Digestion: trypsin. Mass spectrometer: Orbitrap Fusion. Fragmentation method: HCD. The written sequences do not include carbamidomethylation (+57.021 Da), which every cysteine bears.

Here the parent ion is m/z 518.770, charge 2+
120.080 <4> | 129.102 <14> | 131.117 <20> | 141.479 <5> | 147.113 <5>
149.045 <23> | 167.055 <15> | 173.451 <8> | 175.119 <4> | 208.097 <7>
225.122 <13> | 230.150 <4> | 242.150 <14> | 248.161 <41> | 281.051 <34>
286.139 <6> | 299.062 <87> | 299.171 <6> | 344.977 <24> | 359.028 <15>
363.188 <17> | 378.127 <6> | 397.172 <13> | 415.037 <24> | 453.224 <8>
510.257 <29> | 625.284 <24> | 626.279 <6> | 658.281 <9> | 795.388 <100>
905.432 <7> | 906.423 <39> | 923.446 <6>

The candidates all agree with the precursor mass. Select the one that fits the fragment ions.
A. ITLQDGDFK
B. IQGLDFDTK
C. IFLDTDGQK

Which one? B, IQGLDFDTK. The b and y ions that match come to 2 for A, 9 for B and 2 for C.

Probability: 0.99
Annotated peaks:
* 120.080 = immonium F
* 129.102 = y1-H2O
* 147.113 = y1
* 225.122 = b2-NH3
* 230.150 = y2-H2O
* 242.150 = b2
* 248.161 = y2
* 286.139 = GLD internal
* 299.171 = b3
* 363.188 = y3
* 378.127 = DFD internal
* 453.224 = y8-H2O++
* 510.257 = y4
* 625.284 = y5
* 795.388 = y7
* 905.432 = y8-H2O
* 906.423 = y8-NH3
* 923.446 = y8